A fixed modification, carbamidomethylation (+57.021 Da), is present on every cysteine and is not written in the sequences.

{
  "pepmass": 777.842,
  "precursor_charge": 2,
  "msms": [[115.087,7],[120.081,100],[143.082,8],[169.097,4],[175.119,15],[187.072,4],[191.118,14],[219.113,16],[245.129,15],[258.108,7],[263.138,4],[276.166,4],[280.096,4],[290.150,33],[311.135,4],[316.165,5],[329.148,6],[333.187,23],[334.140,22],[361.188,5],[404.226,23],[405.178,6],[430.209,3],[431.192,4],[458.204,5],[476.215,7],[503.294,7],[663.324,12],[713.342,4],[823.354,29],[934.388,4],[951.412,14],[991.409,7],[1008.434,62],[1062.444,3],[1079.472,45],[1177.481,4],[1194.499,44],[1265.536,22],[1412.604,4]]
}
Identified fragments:
120.081 Imm-F
1008.434 y9
1079.472 y10
1194.499 y11
290.150 b3
823.354 y7
404.226 y4
333.187 y3
334.140 internal FAN(+0.98)
1265.536 y12
219.113 internal AF
175.119 y1
191.118 internal AF-28
951.412 y8
663.324 y6
143.082 b2
991.409 y9-17
258.108 internal AN(+0.98)A
503.294 y5
115.087 a2
476.215 b5
405.178 internal AFAN(+0.98)
316.165 y3-17
458.204 b5-18
361.188 b4
934.388 y8-17
187.072 internal AN(+0.98)
276.166 y2
1412.604 y13
1177.481 y11-17
1062.444 y10-17
Best hit: AAFAN(+0.98)AGQCCVAGTR [99%]
Molecular formula: C62H99N21O22S2
Matched intensity: 92%
Backbone bonds with an ion: 13 of 14
Residues whose order the peaks leave open: none

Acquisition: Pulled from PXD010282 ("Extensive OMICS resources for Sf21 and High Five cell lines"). Species listed for the study: Spodoptera frugiperda and Trichoplusia ni. Sample conditions: strain: Sf21; material: cells; extract: tryptic peptides, high pH reversed-phase prefractionated; method: MaxQuant Andromeda peak list, HCD FTMS. Enzymatic digestion was performed using trypsin. The peak lists were processed by MaxQuant, which moves fragments of known charge to their 1+ m/z.